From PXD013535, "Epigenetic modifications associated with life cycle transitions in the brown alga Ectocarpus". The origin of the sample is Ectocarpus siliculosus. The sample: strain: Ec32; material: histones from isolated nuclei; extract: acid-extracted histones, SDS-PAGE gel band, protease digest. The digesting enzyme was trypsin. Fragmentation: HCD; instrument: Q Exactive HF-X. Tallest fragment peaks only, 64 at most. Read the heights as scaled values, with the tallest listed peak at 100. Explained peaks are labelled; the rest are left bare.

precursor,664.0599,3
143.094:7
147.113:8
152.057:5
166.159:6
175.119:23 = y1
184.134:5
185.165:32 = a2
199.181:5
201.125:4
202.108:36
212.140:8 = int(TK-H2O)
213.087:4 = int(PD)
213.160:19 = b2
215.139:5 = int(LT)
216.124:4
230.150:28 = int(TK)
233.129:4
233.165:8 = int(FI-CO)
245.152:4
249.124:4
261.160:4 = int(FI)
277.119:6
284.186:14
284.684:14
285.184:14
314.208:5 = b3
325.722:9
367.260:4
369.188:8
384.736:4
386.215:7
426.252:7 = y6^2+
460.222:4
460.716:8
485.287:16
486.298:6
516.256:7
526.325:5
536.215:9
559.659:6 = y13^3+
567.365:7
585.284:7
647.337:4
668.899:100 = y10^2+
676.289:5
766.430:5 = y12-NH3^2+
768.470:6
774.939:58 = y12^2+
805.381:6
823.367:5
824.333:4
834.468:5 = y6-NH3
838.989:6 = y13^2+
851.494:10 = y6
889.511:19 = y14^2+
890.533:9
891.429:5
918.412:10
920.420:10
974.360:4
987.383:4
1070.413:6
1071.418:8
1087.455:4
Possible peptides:
* VLTKPDPFKLPFIYRR, probability 90%
Mods: none; Molecular formula: C97H152N24O21; Mass error: +0.7 ppm; Matched intensity: 51%; Cleavages seen: 6 of 15; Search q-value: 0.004; Precursor neutral mass: 1989.158 Da; Order not fixed by the main ion series: V1-L2, P5-D6, P7-L10, P11-R15